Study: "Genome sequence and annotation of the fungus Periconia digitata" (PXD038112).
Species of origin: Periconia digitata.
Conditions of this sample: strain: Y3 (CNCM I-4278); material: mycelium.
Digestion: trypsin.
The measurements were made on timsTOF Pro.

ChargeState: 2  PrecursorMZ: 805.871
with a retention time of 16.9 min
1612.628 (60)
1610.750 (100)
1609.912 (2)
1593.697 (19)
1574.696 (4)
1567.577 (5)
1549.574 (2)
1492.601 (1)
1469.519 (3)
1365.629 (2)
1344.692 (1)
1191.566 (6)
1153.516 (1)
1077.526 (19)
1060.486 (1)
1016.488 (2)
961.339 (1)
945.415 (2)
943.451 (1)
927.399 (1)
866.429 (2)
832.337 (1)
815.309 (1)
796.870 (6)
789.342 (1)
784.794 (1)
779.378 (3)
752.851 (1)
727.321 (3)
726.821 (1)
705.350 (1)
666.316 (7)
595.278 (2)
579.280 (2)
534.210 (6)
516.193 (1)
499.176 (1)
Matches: {"ASSSSNPNSLSEQFR": "almost certain"}
Molecular formula: C65H103N21O27; Theoretical neutral mass: 1609.7332 Da; Explained intensity: 20%; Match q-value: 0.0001; Protein: Uncharacterized protein (PDIGIT_LOCUS889, A0A9W4XJX7); Precursor neutral mass: 1609.727 Da; Specificity: one end was not made by the enzyme
Peak annotations:
- 579.280: y4
- 666.316: y5
- 866.429: y7
- 1077.526: y9
- 1191.566: y10
- 1365.629: y12
- 534.210: b6
- 832.337: b9
- 945.415: b10
- 815.309: b9-NH3
- 796.870: p-H2O²⁺